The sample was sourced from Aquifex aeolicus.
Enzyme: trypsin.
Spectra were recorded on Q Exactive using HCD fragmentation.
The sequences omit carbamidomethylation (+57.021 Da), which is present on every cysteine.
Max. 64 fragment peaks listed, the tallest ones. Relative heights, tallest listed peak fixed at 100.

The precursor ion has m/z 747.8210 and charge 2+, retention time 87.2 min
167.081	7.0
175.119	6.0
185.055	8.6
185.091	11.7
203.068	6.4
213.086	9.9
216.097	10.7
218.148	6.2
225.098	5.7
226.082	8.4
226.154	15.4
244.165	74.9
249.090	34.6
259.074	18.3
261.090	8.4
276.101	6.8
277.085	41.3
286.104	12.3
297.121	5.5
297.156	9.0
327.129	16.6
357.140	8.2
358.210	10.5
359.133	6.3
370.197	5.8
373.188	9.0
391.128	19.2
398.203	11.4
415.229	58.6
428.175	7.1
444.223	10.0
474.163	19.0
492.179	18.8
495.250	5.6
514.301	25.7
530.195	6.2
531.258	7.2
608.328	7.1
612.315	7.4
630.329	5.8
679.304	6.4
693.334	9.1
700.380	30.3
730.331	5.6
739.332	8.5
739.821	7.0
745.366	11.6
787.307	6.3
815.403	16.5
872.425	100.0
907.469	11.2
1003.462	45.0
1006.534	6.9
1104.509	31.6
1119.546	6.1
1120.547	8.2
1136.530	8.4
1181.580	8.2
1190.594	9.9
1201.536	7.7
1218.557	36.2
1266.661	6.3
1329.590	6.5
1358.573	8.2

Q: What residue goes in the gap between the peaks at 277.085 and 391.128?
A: The match is asparagine (N): gap 114.043, residue mass 114.043.

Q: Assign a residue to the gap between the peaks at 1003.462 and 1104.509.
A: The distance between the peaks is 101.047, which fits the residue mass of threonine (T), 101.048.

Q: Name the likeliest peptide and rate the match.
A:
- M[Oxidation]ENTMGDWVGNPK (near certain, 99%)

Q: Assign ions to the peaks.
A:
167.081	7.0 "?"
175.119	6.0 "?"
185.055	8.6 "?"
185.091	11.7 "?"
203.068	6.4 "?"
213.086	9.9 "b2-CH4SO"
216.097	10.7 "int(NT)"
218.148	6.2 "?"
225.098	5.7 "?"
226.082	8.4 "?"
226.154	15.4 "y2-H2O"
244.165	74.9 "y2"
249.090	34.6 "a2"
259.074	18.3 "b2-H2O"
261.090	8.4 "?"
276.101	6.8 "?"
277.085	41.3 "b2"
286.104	12.3 "?"
297.121	5.5 "?"
297.156	9.0 "?"
327.129	16.6 "b3-CH4SO"
357.140	8.2 "?"
358.210	10.5 "y3"
359.133	6.3 "int(GDW)"
370.197	5.8 "?"
373.188	9.0 "?"
391.128	19.2 "b3"
398.203	11.4 "y4-NH3"
415.229	58.6 "y4"
428.175	7.1 "b4-CH4SO"
444.223	10.0 "?"
474.163	19.0 "b4-H2O"
492.179	18.8 "b4"
495.250	5.6 "?"
514.301	25.7 "y5"
530.195	6.2 "?"
531.258	7.2 "?"
608.328	7.1 "?"
612.315	7.4 "?"
630.329	5.8 "?"
679.304	6.4 "?"
693.334	9.1 "?"
700.380	30.3 "y6"
730.331	5.6 "?"
739.332	8.5 "?"
739.821	7.0 "?"
745.366	11.6 "?"
787.307	6.3 "?"
815.403	16.5 "y7"
872.425	100.0 "y8"
907.469	11.2 "?"
1003.462	45.0 "y9"
1006.534	6.9 "?"
1104.509	31.6 "y10"
1119.546	6.1 "?"
1120.547	8.2 "?"
1136.530	8.4 "?"
1181.580	8.2 "?"
1190.594	9.9 "?"
1201.536	7.7 "y11-NH3"
1218.557	36.2 "y11"
1266.661	6.3 "?"
1329.590	6.5 "y12-H2O"
1358.573	8.2 "?"

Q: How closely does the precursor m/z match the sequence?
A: Theoretical m/z 747.8212; mass error -0.3 ppm.

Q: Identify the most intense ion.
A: Peak m/z 872.425 -> y8: the last 8 residues (GDWVGNPK), charge 1+.